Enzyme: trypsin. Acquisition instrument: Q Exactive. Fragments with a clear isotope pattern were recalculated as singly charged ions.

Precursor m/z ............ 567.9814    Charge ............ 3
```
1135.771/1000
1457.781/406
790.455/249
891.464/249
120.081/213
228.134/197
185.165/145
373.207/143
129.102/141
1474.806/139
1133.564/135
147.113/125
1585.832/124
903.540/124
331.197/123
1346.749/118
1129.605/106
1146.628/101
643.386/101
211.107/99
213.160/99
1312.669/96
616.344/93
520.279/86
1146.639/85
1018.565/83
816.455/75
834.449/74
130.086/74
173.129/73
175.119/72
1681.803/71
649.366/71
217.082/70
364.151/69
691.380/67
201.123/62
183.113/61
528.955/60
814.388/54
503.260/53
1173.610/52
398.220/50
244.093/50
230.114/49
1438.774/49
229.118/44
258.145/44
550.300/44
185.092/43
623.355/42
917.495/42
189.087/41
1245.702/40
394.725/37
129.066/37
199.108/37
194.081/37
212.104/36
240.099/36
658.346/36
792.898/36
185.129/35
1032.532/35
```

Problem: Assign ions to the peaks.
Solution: y1+ at 147.113 | y3+ at 331.197 | y6+ at 643.386 | y7+ at 790.455 | y8+ at 903.540 | y9+ at 1018.565 | y10+ at 1146.628 | y11+ at 1245.702 | y11++ at 623.355 | y12+ at 1346.749 | y13+ at 1474.806 | b2+ at 228.134 | y1-H2O+ at 129.102 | y1-NH3+ at 130.086 | y10-NH3+ at 1129.605 | y13-NH3+ at 1457.781 | y14-NH3+ at 1585.832 | b2-NH3+ at 211.107 | F immonium at 120.081

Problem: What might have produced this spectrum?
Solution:
1) VQQTVQDIFGRVPSK [confident, 99%]

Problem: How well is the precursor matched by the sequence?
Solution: The calculated value is m/z 567.9809, and the resulting error is +0.8 ppm.